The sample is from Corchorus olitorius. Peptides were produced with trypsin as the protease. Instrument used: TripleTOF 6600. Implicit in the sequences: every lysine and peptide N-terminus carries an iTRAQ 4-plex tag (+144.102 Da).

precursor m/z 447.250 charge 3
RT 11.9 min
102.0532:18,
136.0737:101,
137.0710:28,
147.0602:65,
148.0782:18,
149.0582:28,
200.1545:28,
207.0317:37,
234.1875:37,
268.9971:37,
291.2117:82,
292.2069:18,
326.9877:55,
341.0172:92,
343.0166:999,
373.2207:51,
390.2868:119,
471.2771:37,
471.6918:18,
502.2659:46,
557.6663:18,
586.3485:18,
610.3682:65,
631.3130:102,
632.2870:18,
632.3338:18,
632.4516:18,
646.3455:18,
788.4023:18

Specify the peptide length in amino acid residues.
The peptide has 9 residues.

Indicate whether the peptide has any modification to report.
Modifications to report: none.

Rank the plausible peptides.
DIEEVGYVK (prob. 99%)

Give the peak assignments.
| m/z | ion |
|---|---|
| 102.0532 | E immonium |
| 136.0737 | Y immonium |
| 291.2117 | y1+ |
| 373.2207 | b2+ |
| 390.2868 | y2+ |
| 502.2659 | b3+ |
| 610.3682 | y4+ |
| 631.3130 | b4+ |

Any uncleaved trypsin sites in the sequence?
None.

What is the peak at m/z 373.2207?
It is b2+ at m/z 373.2207: the first 2 residues (DI), charge 1+.